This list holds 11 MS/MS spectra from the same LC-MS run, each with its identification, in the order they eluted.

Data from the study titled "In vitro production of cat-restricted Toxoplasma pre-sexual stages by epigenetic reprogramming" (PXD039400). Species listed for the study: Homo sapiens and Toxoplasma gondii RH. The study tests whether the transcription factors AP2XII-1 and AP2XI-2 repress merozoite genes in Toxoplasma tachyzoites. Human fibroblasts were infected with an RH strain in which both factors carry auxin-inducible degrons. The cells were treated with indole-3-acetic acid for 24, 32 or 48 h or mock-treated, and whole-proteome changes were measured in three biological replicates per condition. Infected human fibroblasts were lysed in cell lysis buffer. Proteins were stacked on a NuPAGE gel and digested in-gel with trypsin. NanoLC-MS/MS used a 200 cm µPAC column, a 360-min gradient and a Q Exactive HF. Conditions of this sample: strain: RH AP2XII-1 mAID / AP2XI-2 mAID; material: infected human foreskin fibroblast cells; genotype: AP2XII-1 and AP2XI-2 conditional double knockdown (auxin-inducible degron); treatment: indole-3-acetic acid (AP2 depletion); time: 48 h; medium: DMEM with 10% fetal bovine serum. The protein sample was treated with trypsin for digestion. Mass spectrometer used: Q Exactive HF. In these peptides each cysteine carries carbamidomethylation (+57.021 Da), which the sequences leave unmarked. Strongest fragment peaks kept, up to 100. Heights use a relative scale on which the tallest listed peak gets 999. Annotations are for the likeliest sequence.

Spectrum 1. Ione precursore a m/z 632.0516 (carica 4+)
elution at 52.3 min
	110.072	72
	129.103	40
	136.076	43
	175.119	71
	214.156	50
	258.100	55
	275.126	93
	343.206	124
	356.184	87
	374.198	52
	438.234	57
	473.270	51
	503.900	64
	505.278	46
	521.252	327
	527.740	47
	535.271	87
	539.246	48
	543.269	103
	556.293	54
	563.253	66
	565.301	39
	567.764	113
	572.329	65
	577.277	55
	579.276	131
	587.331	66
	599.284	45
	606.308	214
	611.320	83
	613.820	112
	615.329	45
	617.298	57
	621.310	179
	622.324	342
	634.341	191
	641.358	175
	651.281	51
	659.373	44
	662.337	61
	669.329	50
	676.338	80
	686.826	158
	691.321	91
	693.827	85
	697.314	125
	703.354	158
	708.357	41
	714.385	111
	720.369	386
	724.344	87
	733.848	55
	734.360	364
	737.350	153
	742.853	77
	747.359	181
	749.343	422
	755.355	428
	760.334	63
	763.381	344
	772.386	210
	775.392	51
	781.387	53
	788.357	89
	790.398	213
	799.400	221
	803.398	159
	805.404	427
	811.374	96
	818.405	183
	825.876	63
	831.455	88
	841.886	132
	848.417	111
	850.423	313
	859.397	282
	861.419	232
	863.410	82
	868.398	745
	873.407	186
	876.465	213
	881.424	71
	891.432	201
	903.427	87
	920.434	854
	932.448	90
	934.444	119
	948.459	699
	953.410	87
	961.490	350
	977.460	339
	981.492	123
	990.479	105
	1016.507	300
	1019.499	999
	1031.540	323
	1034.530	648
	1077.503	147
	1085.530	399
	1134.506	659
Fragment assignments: {"175.119": "y1 +R", "521.252": "y5", "634.341": "y6 +L", "763.381": "y7 +E", "891.432": "y8 +Q", "948.459": "y9 +G", "1085.530": "y10 +H", "543.269": "y10^2", "686.826": "y13^2 +SAE", "755.355": "y14^2 +H", "503.900": "y14^3", "868.398": "y16^2 +PE", "579.276": "y16^3", "275.126": "b2 +HH", "374.198": "b3 +V", "473.270": "b4 +V", "572.329": "b5 +V", "659.373": "b6 +S", "790.398": "b7 +M", "1016.507": "b9 +PE", "577.277": "b10^2 +H", "617.298": "y6-NH3", "599.284": "y11-NH3^2", "811.374": "y15-NH3^2", "859.397": "y16-H2O^2", "356.184": "b3-H2O", "641.358": "b6-H2O", "772.386": "b7-H2O", "873.407": "b16-NH3^2", "651.281": "int. PEHSAE", "110.072": "imm. H"}
Top hit: HHVVVSMPEHSAEHGQELGGTMR [0.99]

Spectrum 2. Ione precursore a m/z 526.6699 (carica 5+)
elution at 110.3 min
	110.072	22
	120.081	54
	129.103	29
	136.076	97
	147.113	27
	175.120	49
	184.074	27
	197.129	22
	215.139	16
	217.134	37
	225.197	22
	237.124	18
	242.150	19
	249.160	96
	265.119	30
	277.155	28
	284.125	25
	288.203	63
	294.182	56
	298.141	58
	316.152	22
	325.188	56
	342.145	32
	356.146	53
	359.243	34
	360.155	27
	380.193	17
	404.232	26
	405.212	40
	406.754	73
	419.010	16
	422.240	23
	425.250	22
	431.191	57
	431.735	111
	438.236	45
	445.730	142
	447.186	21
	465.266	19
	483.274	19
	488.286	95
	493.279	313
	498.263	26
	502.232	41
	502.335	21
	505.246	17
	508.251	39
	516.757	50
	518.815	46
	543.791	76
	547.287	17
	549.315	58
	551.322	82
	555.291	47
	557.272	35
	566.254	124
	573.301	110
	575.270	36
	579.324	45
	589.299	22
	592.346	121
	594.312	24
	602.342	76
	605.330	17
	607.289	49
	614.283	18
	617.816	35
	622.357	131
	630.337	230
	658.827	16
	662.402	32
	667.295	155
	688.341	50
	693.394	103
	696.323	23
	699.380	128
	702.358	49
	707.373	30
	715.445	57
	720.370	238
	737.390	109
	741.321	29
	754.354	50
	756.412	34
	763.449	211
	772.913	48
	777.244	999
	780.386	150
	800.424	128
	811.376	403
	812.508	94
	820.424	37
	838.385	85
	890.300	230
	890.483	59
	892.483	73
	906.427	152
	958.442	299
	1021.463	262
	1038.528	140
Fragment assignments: {"147.113": "y1 +K", "294.182": "y2 +F", "422.240": "y3 +Q", "592.346": "y5 +VA", "1038.528": "y9", "380.193": "b3 +HEL", "493.279": "b4 +L", "630.337": "b5 +H", "445.730": "b7^2 +PY", "543.791": "b9^2 +PV", "129.103": "y1-H2O", "277.155": "y2-NH3", "404.232": "y3-H2O", "405.212": "y3-NH3", "658.827": "b11-H2O^2", "602.342": "a5", "110.072": "imm. H", "120.081": "imm. F", "136.076": "imm. Y"}
Top hit: HELLHPYPVM[Oxidation]TEKPGEYVAQFK [0.90]

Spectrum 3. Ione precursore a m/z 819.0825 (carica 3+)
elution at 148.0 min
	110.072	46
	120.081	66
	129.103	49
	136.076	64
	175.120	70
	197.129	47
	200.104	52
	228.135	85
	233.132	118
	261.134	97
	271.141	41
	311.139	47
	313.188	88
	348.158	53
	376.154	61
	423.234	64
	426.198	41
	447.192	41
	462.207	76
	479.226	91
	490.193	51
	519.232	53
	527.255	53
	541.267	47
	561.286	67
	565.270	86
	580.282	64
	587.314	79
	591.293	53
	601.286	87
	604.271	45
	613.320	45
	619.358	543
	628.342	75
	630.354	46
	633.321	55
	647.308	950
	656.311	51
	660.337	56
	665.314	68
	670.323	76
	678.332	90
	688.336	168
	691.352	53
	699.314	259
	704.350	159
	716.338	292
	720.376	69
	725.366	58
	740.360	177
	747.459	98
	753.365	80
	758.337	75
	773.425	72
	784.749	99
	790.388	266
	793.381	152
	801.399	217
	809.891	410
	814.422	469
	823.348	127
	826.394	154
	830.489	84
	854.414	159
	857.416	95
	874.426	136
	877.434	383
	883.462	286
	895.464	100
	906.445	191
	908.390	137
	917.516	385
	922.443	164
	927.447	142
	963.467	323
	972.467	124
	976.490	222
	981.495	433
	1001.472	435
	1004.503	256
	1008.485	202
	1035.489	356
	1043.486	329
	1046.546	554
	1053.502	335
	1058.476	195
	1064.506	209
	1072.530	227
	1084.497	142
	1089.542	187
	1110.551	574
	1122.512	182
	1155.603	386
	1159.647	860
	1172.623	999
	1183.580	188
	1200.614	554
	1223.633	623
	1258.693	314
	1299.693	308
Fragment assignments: {"175.120": "y1 +R", "423.234": "y3 +FT", "619.358": "y5 +PV", "747.459": "y6 +K", "1110.551": "y9 +ESM[Oxidation]", "1223.633": "y10 +L", "814.422": "y14^2", "972.467": "y17^2 +NSD", "313.188": "b3 +LAQ", "830.489": "y7-CH4SO", "917.516": "y8-CH4SO", "1159.647": "y10-CH4SO", "906.445": "y16-H2O^2", "963.467": "y17-H2O^2", "1008.485": "b20-NH3^2", "120.081": "imm. F"}
Top hit: LAQAGANSDFGTVLESM[Oxidation]KPVFTR [0.90]

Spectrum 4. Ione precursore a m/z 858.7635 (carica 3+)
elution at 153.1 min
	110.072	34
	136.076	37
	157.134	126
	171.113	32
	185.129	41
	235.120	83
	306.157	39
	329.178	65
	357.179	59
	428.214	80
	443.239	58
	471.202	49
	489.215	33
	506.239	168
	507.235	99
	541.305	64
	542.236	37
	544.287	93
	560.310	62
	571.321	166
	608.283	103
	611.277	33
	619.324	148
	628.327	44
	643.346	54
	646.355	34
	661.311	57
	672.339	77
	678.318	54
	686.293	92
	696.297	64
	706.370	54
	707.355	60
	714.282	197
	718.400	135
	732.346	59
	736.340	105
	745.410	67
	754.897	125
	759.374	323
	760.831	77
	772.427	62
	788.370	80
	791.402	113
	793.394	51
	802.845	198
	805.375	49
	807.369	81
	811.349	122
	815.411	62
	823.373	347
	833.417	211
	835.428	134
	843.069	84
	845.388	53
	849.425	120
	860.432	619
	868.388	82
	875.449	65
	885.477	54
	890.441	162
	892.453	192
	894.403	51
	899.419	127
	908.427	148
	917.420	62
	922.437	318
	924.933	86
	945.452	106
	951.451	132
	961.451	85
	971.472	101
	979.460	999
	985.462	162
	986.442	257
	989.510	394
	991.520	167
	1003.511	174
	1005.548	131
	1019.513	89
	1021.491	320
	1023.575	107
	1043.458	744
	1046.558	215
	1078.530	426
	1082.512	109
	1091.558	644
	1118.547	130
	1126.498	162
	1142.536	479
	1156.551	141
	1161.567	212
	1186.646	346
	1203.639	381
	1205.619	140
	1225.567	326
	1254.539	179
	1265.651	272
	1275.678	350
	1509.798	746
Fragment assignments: {"507.235": "y4", "608.283": "y5 +T", "736.340": "y6 +Q", "823.373": "y7 +S", "986.442": "y8 +Y", "1043.458": "y9 +G", "1142.536": "y10 +V", "924.933": "y16^2", "171.113": "b2 +AV", "357.179": "b4 +AD", "428.214": "b5 +A", "541.305": "b6 +L", "1023.575": "b11", "1186.646": "b12 +Y", "443.239": "y4-CH4SO", "544.287": "y5-CH4SO", "672.339": "y6-CH4SO", "759.374": "y7-CH4SO", "922.437": "y8-CH4SO", "979.460": "y9-CH4SO", "1078.530": "y10-CH4SO", "1225.567": "y11-CH4SO", "811.349": "y14-NH3^2", "1118.547": "b22-NH3^2", "560.310": "int. PLSYV", "136.076": "imm. Y"}
Top hit: AVADALGKPLSYVM[Oxidation]VGYSQTGQM[Oxidation]R [0.99]
Apparently also in the isolation window: AIGDAGFEHPSEVQHETIPHAITGVDVLCQAK (4+), giving b2 185.129, y4 506.239, y5 619.324, y7 833.417, y9 989.510, y11 1203.639

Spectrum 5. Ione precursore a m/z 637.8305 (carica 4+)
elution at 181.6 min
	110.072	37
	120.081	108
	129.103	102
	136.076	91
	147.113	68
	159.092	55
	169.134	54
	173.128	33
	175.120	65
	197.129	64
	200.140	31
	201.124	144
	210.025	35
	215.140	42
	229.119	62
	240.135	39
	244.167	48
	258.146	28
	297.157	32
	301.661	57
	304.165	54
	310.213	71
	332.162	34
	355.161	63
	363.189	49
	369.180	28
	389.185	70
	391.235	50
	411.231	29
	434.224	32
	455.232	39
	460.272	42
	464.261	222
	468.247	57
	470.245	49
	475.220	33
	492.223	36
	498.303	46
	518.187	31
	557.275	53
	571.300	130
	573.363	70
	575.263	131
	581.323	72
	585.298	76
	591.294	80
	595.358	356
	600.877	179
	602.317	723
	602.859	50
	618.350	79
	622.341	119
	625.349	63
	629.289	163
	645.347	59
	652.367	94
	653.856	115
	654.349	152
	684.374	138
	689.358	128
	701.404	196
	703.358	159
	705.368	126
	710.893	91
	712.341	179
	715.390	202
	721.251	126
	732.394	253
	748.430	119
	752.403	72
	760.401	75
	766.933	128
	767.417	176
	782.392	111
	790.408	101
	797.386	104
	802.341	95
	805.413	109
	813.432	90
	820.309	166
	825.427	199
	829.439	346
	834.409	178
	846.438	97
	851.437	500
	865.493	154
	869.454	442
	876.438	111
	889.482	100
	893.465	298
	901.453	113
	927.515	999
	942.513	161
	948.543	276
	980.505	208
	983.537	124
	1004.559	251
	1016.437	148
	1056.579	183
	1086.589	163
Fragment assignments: {"147.113": "y1 +K", "498.303": "y4 +HTL", "595.358": "y5 +P", "625.349": "y11^2", "653.856": "y12^2 +G", "766.933": "y14^2 +LL", "721.251": "b7", "820.309": "b8 +V", "1016.437": "b10 +PV", "129.103": "y1-H2O", "715.390": "y6-NH3", "645.347": "y12-NH3^2", "110.072": "imm. H"}
Top hit: SSGDMENVPVLLGVM[Oxidation]GTLHPHTLK [0.90]

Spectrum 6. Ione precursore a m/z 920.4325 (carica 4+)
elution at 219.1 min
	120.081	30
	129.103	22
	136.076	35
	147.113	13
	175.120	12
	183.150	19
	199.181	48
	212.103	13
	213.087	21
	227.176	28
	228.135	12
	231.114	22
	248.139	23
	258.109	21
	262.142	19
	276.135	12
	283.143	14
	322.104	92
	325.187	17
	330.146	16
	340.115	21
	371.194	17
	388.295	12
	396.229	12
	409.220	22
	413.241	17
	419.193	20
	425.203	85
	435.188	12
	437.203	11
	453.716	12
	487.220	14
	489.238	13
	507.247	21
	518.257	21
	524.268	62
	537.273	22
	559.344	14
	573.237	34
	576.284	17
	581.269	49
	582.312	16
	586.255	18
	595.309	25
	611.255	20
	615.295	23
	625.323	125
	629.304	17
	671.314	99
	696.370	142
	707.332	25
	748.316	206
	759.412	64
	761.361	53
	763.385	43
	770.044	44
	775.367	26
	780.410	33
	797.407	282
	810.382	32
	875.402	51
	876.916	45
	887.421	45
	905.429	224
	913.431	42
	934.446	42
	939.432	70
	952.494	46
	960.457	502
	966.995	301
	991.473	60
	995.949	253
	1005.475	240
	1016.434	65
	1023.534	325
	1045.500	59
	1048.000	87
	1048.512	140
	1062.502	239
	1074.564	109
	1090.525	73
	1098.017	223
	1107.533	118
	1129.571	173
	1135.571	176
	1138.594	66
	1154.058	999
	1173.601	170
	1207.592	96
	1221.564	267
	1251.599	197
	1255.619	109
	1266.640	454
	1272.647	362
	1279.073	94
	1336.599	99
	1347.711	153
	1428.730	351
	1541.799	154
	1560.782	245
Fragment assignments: {"147.113": "y1 +K", "262.142": "y2 +D", "425.203": "y3 +Y", "524.268": "y4 +V", "625.323": "y5 +T", "696.370": "y6 +A", "797.407": "y7 +T", "960.457": "y8 +Y", "1107.533": "y9 +F", "1221.564": "y10 +N", "1336.599": "y11 +D", "276.135": "b2 +QF", "586.255": "b11^2", "129.103": "y1-H2O", "507.247": "y4-NH3", "1090.525": "y9-NH3", "330.146": "b3-NH3", "573.237": "b5-H2O", "1016.434": "b10-H2O", "1005.475": "b18-H2O^2", "1062.502": "b19-NH3^2", "1098.017": "b20-NH3^2", "248.139": "a2", "437.203": "int. YTAT", "120.081": "imm. F", "136.076": "imm. Y"}
Top hit: QFAEDSGPMAHPIRPETYIAMDNFYTATVYDK [0.90]

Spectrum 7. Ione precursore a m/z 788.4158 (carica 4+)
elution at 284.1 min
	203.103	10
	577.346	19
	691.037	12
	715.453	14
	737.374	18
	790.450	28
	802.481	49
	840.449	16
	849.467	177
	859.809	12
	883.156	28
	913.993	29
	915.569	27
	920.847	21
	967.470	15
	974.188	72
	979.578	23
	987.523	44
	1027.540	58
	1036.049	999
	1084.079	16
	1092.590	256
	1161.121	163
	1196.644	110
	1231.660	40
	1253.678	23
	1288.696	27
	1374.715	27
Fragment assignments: {"1231.660": "y10", "849.467": "y14^2", "913.993": "y15^2 +E", "987.523": "y16^2 +F", "1036.049": "y17^2 +P", "691.037": "y17^3", "1092.590": "y18^2 +L", "1161.121": "y19^2 +H", "1196.644": "y20^2 +A", "1288.696": "y22^2 +AL", "883.156": "y23^3 +A", "920.847": "y24^3 +L", "974.188": "y25^3 +C", "967.470": "b9", "1027.540": "y17-NH3^2", "1084.079": "y18-NH3^2", "203.103": "a2"}
Top hit: TECLAALAHLPFEPNVRPSLFSHQLFR [0.90]

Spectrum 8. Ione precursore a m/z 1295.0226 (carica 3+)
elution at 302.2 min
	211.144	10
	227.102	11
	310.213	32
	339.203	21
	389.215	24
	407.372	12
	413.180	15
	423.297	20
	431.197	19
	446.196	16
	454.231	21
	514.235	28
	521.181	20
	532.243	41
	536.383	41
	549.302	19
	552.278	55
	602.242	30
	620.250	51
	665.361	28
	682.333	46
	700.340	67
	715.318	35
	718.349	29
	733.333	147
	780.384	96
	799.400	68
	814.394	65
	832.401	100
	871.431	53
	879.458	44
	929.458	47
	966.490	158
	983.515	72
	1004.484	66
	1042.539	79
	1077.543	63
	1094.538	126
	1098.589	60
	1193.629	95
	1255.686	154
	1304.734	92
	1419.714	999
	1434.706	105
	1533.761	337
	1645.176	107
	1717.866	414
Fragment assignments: {"389.215": "y4", "552.278": "y5 +Y", "665.361": "y6 +L", "780.384": "y7 +D", "879.458": "y8 +V", "966.490": "y9 +S", "1094.538": "y10 +Q", "1193.629": "y11 +V", "1419.714": "y13 +PE", "1533.761": "y14 +N", "1717.866": "y16 +AL", "733.333": "b8", "832.401": "b9 +V", "929.458": "b10 +P", "1042.539": "b11 +L", "715.318": "b8-H2O", "814.394": "b9-H2O", "211.144": "int. PL", "227.102": "int. PE", "310.213": "int. VPL", "339.203": "int. PAVA", "423.297": "int. PLVL", "431.197": "int. PVSM[Oxidation]", "454.231": "int. LNPE", "532.243": "int. PVSM[Oxidation]T", "536.383": "int. PLVLL"}
Top hit: VISSSGSDVPLVLLPVSM[Oxidation]TPAVALNPEVQSVDLYGNAK [0.90]

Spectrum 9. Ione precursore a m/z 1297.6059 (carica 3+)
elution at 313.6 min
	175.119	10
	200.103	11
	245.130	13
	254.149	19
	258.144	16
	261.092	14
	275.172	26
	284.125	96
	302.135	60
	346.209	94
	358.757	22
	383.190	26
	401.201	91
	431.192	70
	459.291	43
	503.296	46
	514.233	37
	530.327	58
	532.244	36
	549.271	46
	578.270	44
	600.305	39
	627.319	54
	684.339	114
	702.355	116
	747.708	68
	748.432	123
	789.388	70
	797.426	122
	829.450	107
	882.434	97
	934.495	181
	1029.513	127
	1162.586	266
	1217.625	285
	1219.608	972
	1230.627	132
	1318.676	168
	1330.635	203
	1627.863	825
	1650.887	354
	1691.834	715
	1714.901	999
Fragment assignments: {"275.172": "y2 +QK", "346.209": "y3 +A", "459.291": "y4 +I", "530.327": "y5 +A", "748.432": "y7 +AF", "934.495": "y9 +GE", "1162.586": "y11 +PM", "1219.608": "y12 +G", "302.135": "b3 +DSV", "401.201": "b4 +V", "829.450": "b8", "258.144": "y2-NH3", "1330.635": "y13-NH3", "284.125": "b3-H2O", "383.190": "b4-H2O"}
Top hit: DSVVFPAITGVSQQFCTDSWCSAQGPMGEAFAIAQK [0.90]

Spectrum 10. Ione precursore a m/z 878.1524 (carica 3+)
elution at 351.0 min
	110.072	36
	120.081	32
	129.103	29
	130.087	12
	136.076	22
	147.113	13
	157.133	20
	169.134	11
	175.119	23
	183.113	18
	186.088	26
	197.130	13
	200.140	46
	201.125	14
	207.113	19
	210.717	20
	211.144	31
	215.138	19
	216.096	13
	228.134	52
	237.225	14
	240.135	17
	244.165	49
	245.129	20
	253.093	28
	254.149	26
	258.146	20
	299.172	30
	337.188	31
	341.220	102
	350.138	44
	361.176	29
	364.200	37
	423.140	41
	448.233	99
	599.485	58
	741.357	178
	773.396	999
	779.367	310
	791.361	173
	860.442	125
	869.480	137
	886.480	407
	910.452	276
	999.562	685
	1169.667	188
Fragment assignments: {"175.119": "y1 +R", "448.233": "y3 +IC", "773.396": "y6 +PLD", "886.480": "y7 +L", "999.562": "y8 +L", "1169.667": "y10 +GI", "228.134": "b2 +NL", "341.220": "b3 +L", "200.140": "a2", "183.113": "int. VT-H2O", "186.088": "int. QG", "201.125": "int. VT", "211.144": "int. LP", "240.135": "int. GVT-H2O", "254.149": "int. PGV", "258.146": "int. GVT", "299.172": "int. QGI"}
Top hit: NLLPGVTPETALEQGILLPLDICR [0.90]

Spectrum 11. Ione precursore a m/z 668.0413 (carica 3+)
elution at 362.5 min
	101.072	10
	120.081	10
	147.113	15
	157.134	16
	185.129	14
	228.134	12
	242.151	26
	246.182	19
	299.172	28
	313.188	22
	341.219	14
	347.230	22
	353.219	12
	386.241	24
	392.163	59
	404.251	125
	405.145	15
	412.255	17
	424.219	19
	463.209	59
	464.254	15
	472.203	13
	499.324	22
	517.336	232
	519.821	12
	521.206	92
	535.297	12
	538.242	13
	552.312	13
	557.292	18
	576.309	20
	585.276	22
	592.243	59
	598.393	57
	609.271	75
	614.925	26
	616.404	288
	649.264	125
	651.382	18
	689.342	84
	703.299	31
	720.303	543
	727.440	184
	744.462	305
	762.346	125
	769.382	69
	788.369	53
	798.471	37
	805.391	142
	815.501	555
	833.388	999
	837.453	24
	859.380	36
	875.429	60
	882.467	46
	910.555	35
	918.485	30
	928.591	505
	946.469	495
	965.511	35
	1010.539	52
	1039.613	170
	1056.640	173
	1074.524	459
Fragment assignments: {"147.113": "y1 +K", "246.182": "y2 +V", "347.230": "y3 +T", "404.251": "y4 +G", "517.336": "y5 +L", "616.404": "y6 +V", "744.462": "y7 +Q", "815.501": "y8 +A", "928.591": "y9 +L", "1056.640": "y10 +Q", "592.243": "b5", "720.303": "b6 +Q", "833.388": "b7 +L", "946.469": "b8 +L", "1074.524": "b9 +Q", "386.241": "y4-H2O", "499.324": "y5-H2O", "598.393": "y6-H2O", "727.440": "y7-NH3", "798.471": "y8-NH3", "1039.613": "y10-NH3", "519.821": "y10-H2O^2", "882.467": "b8-CH4SO", "1010.539": "b9-CH4SO", "805.391": "a7", "157.134": "int. LA-CO", "185.129": "int. LA", "228.134": "int. QV", "242.151": "int. QL", "299.172": "int. AQV", "313.188": "int. QLA", "341.219": "int. QVL", "392.163": "int. PFM[Oxidation]", "405.145": "int. M[Oxidation]EQ", "412.255": "int. LAQV", "521.206": "int. PFM[Oxidation]E", "649.264": "int. PFM[Oxidation]EQ", "762.346": "int. PFM[Oxidation]EQL", "101.072": "imm. Q", "120.081": "imm. F"}
Top hit: APFM[Oxidation]EQLLQLAQVLGTVK [0.99]